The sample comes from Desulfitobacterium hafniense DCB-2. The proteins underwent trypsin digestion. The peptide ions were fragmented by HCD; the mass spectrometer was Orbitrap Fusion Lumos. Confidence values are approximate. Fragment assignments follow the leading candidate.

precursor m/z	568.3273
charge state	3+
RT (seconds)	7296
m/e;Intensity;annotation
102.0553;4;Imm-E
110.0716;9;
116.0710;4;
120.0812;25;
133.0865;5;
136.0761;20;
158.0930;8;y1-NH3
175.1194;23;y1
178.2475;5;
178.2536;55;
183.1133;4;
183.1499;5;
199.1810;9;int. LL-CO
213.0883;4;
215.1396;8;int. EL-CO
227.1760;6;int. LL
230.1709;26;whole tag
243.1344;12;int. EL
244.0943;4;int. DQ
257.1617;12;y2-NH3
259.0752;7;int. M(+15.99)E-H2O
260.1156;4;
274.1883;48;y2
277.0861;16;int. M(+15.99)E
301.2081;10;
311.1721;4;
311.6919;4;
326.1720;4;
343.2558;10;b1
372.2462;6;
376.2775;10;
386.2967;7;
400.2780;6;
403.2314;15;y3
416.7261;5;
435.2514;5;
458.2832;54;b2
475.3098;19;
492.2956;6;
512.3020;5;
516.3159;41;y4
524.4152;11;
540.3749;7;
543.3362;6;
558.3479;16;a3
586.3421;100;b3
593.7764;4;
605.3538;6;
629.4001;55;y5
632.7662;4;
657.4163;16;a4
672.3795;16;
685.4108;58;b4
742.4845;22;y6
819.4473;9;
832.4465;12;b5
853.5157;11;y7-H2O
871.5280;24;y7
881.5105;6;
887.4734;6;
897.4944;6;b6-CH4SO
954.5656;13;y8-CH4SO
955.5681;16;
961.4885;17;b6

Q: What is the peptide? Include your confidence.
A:
1) (+229.16)-LDQVM(+15.99)ELLLEVR - 99%

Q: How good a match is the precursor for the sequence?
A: Theory gives m/z 568.3252; the error is then +3.7 ppm.

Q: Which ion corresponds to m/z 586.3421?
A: m/z 586.3421 is labelled b3, which refers to the first 3 residues (LDQ), charge 1+.

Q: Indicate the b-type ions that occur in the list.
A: b1, b2, b3, b4, b5 and b6.

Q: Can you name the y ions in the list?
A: y1, y2, y3, y4, y5, y6 and y7.